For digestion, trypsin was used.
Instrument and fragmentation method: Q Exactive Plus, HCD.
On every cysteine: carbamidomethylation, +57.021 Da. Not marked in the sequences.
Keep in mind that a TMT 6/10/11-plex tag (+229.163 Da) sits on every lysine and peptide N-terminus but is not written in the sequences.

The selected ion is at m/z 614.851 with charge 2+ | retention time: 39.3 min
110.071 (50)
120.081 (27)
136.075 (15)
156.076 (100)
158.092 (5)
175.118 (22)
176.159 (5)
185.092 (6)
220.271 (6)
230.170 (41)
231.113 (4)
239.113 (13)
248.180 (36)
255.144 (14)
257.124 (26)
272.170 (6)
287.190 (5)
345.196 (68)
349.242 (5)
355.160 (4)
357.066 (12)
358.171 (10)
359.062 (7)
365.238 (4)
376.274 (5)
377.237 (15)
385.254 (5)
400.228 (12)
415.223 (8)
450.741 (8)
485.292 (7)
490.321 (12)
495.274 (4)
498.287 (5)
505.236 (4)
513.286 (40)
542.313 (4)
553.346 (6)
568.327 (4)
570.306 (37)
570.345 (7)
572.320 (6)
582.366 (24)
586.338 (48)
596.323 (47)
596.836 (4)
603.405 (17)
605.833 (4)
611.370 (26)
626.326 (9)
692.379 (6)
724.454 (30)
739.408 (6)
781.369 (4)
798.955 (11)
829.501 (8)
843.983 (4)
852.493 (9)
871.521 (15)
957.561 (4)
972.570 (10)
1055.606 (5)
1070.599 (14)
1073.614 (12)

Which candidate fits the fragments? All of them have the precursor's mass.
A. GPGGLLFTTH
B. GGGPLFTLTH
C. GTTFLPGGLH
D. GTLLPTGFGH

GPGGLLFTTH, labeled A. The b and y ion matches total 11 for A, 7 for B, 3 for C and 3 for D.

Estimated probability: 0.99
Ions assigned: 156.076 [y1], 110.071 [Imm-H], 230.170 [tag ion], 724.454 [b6], 120.081 [Imm-F], 611.370 [b5], 257.124 [y2], 871.521 [b7], 239.113 [y2-H2O], 1073.614 [b9], 972.570 [b8], 358.171 [y3], 498.287 [b4], 1055.606 [b9-H2O], 287.190 [b1], 505.236 [y4]